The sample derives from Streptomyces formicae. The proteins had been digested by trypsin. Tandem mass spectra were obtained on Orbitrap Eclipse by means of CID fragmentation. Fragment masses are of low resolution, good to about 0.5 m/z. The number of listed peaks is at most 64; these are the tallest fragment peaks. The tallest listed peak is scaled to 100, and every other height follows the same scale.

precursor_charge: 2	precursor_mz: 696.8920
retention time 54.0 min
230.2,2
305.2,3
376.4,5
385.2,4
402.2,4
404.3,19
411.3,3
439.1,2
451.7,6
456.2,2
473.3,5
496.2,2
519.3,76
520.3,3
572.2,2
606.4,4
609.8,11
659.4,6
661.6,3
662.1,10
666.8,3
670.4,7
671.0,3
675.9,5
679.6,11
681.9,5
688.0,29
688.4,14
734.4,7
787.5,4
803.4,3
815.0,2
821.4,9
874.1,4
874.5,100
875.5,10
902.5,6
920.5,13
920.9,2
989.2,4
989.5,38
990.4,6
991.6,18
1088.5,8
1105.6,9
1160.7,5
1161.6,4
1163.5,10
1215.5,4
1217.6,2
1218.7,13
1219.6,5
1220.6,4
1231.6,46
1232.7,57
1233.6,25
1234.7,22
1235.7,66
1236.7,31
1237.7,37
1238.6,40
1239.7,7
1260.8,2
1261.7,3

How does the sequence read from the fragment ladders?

With a charge of 2+, the precursor at m/z 696.8920 amounts to 1391.769 Da as a neutral molecule.

y series, reading in from the C-terminus, initial value water plus a proton (19.018):
y? 402.2: +383.2 = a gap that this step does not resolve
y? 473.3: +71.1 = A
y? 659.4: +186.1 = a gap that fits W, or A + D, or E + G, or S + V (order open)
y? 787.5: +128.1 = Q
y? 874.5: +87.0 = S
y? 989.5: +115.0 = D
Gap from the last y ion to MH+: 403.3 = V with the terminal +304.21

b ions: N-terminus first, starting mass one proton (1.007):
b1 404.3: +403.3 = V with the terminal +304.21
b2 519.3: +115.0 = D
b3 606.4: +87.1 = S
b4 734.4: +128.0 = Q
b5 821.4: +87.0 = S
b6 920.5: +99.1 = V
b7 991.6: +71.1 = A
b8 1105.6: +114.0 = N
b9 1218.7: +113.1 = L/I
Between the last b ion and the whole peptide (MH+ - H2O): 156.1 = R

Match = [TMTpro]-VDSQSVANLR, mass (calc.) = 1391.769 Da. Telling L from I takes more than these masses.

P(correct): 0.99
Fragment annotation: 376.4 = a1; 402.2 = y3; 404.3 = b1; 456.2 = y4-NH3; 473.3 = y4; 519.3 = b2; 520.3 = b2 iso1; 606.4 = b3; 659.4 = y6; 688.0 = precursor-H2O²⁺; 734.4 = b4; 787.5 = y7; 803.4 = b5-H2O; 821.4 = b5; 874.5 = y8; 875.5 = y8 iso1; 902.5 = b6-H2O; 920.5 = b6; 989.5 = y9; 990.4 = y9 iso1; 991.6 = b7; 1088.5 = b8-NH3; 1105.6 = b8; 1218.7 = b9; 1219.6 = b9 iso1